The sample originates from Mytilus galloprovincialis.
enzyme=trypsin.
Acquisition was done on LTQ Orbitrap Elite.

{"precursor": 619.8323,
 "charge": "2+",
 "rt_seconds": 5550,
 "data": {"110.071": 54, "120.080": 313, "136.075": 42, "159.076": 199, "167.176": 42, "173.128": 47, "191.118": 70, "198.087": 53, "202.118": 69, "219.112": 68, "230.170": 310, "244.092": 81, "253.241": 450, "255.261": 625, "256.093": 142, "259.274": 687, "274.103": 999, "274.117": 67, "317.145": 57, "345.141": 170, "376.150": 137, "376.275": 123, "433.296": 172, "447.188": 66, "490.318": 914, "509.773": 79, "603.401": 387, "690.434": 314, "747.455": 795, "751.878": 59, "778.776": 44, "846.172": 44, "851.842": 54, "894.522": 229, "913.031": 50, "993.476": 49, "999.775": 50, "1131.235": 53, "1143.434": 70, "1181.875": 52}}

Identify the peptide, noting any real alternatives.
TGDAFGSLGGK[+229.1629]
Estimated confidence: 99%
Runners-up: nothing close

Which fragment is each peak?
120.080 -> immonium F, 159.076 -> b2, 191.118 -> internal AF-28, 219.112 -> internal AF, 230.170 -> intact tag, 244.092 -> internal GDA, 256.093 -> b3-18, 274.103 -> b3, 317.145 -> a4, 345.141 -> b4, 376.275 -> y1, 433.296 -> y2, 490.318 -> y3, 603.401 -> y4, 690.434 -> y5, 747.455 -> y6, 894.522 -> y7

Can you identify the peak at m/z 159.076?
Peak m/z 159.076 -> b2: the first 2 residues (TG), charge 1+.

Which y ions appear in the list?
y1, y2, y3, y4, y5, y6 and y7.

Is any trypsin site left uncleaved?
Missed cleavages: none.